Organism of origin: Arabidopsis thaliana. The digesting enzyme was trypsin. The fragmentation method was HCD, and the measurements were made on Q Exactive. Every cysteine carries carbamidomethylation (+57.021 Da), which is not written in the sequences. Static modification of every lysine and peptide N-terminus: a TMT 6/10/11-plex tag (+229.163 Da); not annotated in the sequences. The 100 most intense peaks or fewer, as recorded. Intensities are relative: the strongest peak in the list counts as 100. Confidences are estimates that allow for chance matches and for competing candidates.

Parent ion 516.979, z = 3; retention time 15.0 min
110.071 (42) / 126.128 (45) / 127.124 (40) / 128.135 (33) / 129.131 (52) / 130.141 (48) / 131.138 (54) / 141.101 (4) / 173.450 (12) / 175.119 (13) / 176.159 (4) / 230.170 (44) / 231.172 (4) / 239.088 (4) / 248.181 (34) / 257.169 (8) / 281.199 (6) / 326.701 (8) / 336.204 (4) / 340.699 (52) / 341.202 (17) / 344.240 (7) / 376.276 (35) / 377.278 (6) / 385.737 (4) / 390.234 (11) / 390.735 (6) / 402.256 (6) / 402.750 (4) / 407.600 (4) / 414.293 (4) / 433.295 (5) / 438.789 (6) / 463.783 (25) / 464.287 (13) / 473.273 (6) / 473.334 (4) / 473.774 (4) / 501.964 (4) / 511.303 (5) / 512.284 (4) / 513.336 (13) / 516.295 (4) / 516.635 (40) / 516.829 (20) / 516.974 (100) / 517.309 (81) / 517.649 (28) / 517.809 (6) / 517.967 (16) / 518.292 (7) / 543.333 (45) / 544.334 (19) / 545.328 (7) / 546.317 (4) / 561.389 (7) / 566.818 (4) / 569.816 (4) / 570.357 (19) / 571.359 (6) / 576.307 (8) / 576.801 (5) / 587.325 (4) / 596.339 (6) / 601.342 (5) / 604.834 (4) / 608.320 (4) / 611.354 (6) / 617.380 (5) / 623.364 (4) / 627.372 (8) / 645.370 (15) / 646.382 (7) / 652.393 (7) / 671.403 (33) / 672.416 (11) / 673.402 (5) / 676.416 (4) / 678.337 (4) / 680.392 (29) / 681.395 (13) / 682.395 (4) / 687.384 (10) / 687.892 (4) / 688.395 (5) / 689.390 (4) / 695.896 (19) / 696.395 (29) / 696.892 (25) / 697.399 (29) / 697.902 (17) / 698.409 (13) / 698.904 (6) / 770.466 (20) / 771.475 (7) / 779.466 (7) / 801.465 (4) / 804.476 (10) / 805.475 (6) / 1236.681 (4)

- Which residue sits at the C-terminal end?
  Lysine, i.e. K.

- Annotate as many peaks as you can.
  {"376.28": "y1", "513.34": "y2", "257.17": "y2++", "570.36": "y3", "671.40": "y4", "336.20": "y4++", "770.47": "y5", "385.74": "y5++", "414.29": "b2", "543.33": "b3", "680.39": "b4", "340.70": "b4++", "779.47": "b5", "390.23": "b5++", "587.33": "b9++", "652.39": "a4", "511.30": "precursor-NH3+++", "110.07": "imm. H", "230.17": "tag ion", "126.13": "tag reporter", "127.12": "tag reporter", "128.14": "tag reporter", "129.13": "tag reporter", "130.14": "tag reporter", "131.14": "tag reporter", "231.17": "tag ion isotope", "341.20": "b4++ isotope", "377.28": "y1 isotope", "390.74": "b5++ isotope", "544.33": "b3 isotope", "571.36": "y3 isotope", "681.40": "b4 isotope", "682.40": "b4 2nd isotope", "771.48": "y5 isotope"}

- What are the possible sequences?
  IAEHVVTGHK
Certainty: 99%

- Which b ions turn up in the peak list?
  b2, b3, b4, b5 and b9.

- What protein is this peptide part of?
  SNF1-related protein kinase catalytic subunit alpha KIN11 (KIN11, P92958), residues 36 to 45; it is shared, with other genes numbering 1.

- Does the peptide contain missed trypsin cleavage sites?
  Zero missed sites.